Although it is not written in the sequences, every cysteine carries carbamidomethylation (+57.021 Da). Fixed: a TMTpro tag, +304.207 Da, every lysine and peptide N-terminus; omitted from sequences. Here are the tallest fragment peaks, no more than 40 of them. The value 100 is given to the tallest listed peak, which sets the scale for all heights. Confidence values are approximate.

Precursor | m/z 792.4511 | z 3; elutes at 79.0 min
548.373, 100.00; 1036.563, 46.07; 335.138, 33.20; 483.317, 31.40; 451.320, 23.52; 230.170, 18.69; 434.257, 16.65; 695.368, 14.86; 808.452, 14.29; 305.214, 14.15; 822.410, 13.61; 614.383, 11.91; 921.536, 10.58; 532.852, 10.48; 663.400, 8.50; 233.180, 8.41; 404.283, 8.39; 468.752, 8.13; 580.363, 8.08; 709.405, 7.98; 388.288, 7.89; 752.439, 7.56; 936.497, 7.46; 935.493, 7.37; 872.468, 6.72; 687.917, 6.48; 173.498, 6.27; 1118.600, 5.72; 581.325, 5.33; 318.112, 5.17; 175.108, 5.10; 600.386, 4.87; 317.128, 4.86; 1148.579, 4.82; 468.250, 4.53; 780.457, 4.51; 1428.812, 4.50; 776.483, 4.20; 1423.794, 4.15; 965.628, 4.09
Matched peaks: {"451.320": "y1 +K", "580.363": "y2 +E", "709.405": "y3 +E", "872.468": "y4 +Y", "1148.579": "y6 +FE", "965.628": "b3 +KLD", "483.317": "b3 2+", "532.852": "b4 2+ +V", "614.383": "b5 2+ +Y", "687.917": "b6 2+ +F", "752.439": "b7 2+ +E", "305.214": "cleaved tag"}
First choice: KLDVYFEYEEK - firm, 99%
Theoretical neutral mass: 2374.3242 Da; Mass error: +3.1 ppm; Intensity explained: 26%; Cleavages seen: 8 of 10; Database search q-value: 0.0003; Species: Rattus norvegicus
Likely also present: EFNLLDPK (2+), giving y2 548.373, b2 581.325, y3 663.400, b3 695.368, y4 776.483, b4 808.452, b5 921.536, b6 1036.563

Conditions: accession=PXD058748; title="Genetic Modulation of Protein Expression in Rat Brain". The sample was sourced from Rattus norvegicus. The sample: material: whole brain. Protein digestion was performed with trypsin. The mass spectrometer used was Orbitrap Fusion, with HCD as the fragmentation method.